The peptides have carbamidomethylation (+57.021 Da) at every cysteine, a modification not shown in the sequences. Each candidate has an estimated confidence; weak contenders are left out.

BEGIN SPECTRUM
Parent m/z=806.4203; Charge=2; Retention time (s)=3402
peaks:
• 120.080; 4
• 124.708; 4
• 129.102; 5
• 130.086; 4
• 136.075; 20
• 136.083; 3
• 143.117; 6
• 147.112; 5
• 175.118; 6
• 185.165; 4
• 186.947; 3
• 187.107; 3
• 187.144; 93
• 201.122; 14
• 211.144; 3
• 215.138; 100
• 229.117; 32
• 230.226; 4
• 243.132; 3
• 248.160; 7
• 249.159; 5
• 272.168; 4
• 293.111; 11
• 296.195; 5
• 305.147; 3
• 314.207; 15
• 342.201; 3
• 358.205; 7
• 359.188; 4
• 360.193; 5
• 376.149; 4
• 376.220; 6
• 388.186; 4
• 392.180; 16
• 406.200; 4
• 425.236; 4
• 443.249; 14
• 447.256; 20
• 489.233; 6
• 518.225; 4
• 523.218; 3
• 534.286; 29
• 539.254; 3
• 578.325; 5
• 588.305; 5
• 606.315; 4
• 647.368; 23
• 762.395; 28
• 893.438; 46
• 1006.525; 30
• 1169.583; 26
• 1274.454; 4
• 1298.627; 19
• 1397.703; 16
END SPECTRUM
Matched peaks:
y1 +K: 147.112
y2 +T: 248.160
y3 +Q: 376.220
y4 +A: 447.256
y5 +S: 534.286
y6 +I: 647.368
y7 +D: 762.395
y8 +M: 893.438
y9 +I: 1006.525
y10 +Y: 1169.583
y11 +E: 1298.627
y12 +V: 1397.703
b2 +TL: 215.138
b3 +V: 314.207
b4 +E: 443.249
b5 +Y: 606.315
y1-H2O: 129.102
y1-NH3: 130.086
y3-H2O: 358.205
y3-NH3: 359.188
b3-H2O: 296.195
b4-H2O: 425.236
b5-H2O: 588.305
a2: 187.144
IS internal: 201.122
VE internal: 229.117
EY internal: 293.111
LVE internal: 342.201
EYI-H2O internal: 388.186
VEY internal: 392.180
EYI internal: 406.200
YIMD internal: 523.218
imm(Y): 136.075
Best candidate: TLVEYIMDISAQTK
Estimated confidence: near certain
PTMs: none
Precursor error: +2.2 ppm
Matched intensity: 88%
Cleavages seen: 12 of 13
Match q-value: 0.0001
Source protein: Leucyl aminopeptidase LAP (TGGT1_290670, S7UP88)
Location: 766-779
Species: Toxoplasma gondii
Measured neutral mass: 1610.826 Da
Residues the ladder does not order: T1-L2

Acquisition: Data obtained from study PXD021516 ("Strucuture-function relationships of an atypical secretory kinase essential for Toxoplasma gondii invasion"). The sample under study is from Toxoplasma gondii GT1. Enzyme used for proteolysis: trypsin. Analysis was carried out on Q Exactive Plus.